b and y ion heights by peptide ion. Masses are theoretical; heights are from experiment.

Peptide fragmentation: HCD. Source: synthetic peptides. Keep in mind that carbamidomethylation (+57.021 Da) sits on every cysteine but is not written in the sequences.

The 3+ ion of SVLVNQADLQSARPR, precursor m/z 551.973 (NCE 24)
175.1190 3 y1
187.1077 242 b2
272.1717 5 y2
293.6746 1 y5++
300.1918 190 b3
357.7039 2 y6++
399.2602 44 b4
414.2459 35 y7++
471.7594 31 y8++
507.2780 110 y9++
513.3031 5 b5
571.3073 114 y10++
628.3287 915 y11++
641.3617 5 b6
677.8629 653 y12++
712.3988 2 b7
734.4050 999 y13++
740.3994 5 b14++
827.4846 8 y7

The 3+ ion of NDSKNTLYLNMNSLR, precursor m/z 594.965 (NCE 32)
175.1190 127 y1
223.1057 55 b4++
230.0771 129 b2
288.2030 32 y2
330.6510 50 b6++
367.6843 17 y6++
375.2350 120 y3
387.1931 33 b7++
468.7247 32 b8++
489.2780 372 y4
559.2471 42 b5
620.3185 436 y5
660.2947 272 b6
734.3614 999 y6
773.3788 362 b7
777.4089 19 y13++
847.4454 487 y7
936.4421 202 b8
1010.5088 350 y8
1049.5262 29 b9
1338.6835 16 y11

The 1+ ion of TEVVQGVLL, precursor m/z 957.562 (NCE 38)
132.1019 5 y1
231.0975 999 b2
245.1860 44 y2
330.1660 549 b3
429.2344 56 b4
614.3144 71 b6

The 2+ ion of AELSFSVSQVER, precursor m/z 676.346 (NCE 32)
175.1190 147 y1
201.0870 932 b2
304.1616 79 y2
314.1711 157 b3
359.1981 4 y6++
401.2031 100 b4
403.2299 67 y3
476.2484 22 y8++
531.2885 89 y4
548.2715 15 b5
576.3064 6 y10++
618.3206 626 y5
635.3035 10 b6
717.3890 363 y6
734.3719 7 b7
804.4210 999 y7
951.4894 657 y8
1038.5215 963 y9
1151.6055 271 y10
1280.6481 5 y11

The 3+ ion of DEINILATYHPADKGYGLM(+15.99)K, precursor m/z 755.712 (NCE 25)
147.1128 49 y1
245.0768 679 b2
294.1482 50 y2
358.1609 198 b3
472.2038 292 b4
548.2788 63 y10++
585.2878 256 b5
616.8082 180 y11++
627.3171 63 y5
684.3385 40 y6
698.3719 121 b6
748.8638 229 y13++
784.3823 607 y14++
840.9243 999 y15++
897.4664 331 y16++
954.4879 617 y17++
1011.0298 192 y18++
1033.5200 131 b9
1095.5503 152 y10

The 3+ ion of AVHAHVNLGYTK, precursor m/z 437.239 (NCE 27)
147.1128 261 y1
171.1128 187 b2
248.1605 285 y2
258.6375 163 b5++
291.1683 47 y5++
308.1717 300 b3
365.1932 469 b7++
379.2088 169 b4
397.7240 28 y7++
411.2238 123 y3
421.7352 77 b8++
450.2459 246 b9++
466.2534 133 y8++
468.2453 516 y4
501.7720 307 y9++
516.2678 449 b5
531.7776 12 b10++
570.3015 999 y10++
581.3293 345 y5
615.3362 72 b6
619.8356 76 y11++
695.3723 495 y6
729.3791 188 b7
794.4407 216 y7
842.4631 19 b8
899.4846 135 b9
931.4996 250 y8
1002.5367 80 y9
1062.5480 21 b10

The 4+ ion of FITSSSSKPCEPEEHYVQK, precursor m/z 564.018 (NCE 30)
147.1128 165 y1
261.1598 571 b2
275.1714 130 y2
337.6847 66 y5++
362.2074 92 b3
374.2398 72 y3
402.2060 74 y6++
472.5468 40 y11+++
515.2452 474 y12+++
515.2536 474 y8++
537.3031 121 y4
573.2665 121 y14+++
602.2772 330 y15+++
631.2879 490 y16+++
659.7902 32 y10++
660.2999 57 b17+++
664.9705 999 y17+++
674.3621 134 y5
702.9861 64 b18+++
708.3167 514 y11++
772.3641 95 y12++
803.4046 119 y6
815.8801 145 y13++
859.3961 226 y14++
902.9122 777 y15++
932.4472 41 y7
946.4282 301 y16++
996.9520 57 y17++
1029.5000 206 y8
1415.6260 148 y11

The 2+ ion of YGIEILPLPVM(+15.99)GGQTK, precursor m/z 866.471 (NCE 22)
147.1128 4 y1
221.0921 4 b2
248.1605 8 y2
334.1761 24 b3
433.2405 3 y4
463.2187 105 b4
490.2620 13 y5
522.2813 16 y10++
576.3028 273 b5
578.8234 16 y11++
635.3654 2 y12++
637.2974 16 y6
689.3868 528 b6
699.8867 23 y13++
756.4287 7 y14++
786.4396 20 b7
833.4186 163 y8
899.5237 85 b8
946.5026 16 y9
1043.5554 999 y10
1095.6449 8 b10
1156.6394 200 y11
1242.6803 4 b11
1269.7235 37 y12
1398.7661 11 y13
1484.7817 2 b14

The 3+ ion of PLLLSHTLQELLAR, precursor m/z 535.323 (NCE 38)
175.1190 472 y1
211.1441 877 b2
324.2282 293 b3
359.2401 169 y3
472.3242 243 y4
540.8116 330 y9++
584.3276 243 y10++
601.3668 524 y5
640.8697 144 y11++
697.4117 176 y12++
729.4254 913 y6
842.5094 839 y7
943.5571 999 y8
1080.6160 209 y9
1167.6481 226 y10

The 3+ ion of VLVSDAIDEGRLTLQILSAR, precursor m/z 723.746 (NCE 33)
175.1190 72 y1
213.1598 638 b2
312.2282 50 b3
333.1881 17 y3
399.2602 17 b4
446.2722 33 y4
559.3562 20 y5
585.3243 17 b6
614.3802 84 y11++
678.9016 215 y12++
687.4148 26 y6
736.4150 167 y13++
792.9570 155 y14++
800.4988 15 y7
828.4756 286 y15++
862.4831 21 b16++
885.9891 185 y16++
901.5466 22 y8
919.0251 19 b17++
929.5051 859 y17++
979.0393 999 y18++
1035.5813 106 y19++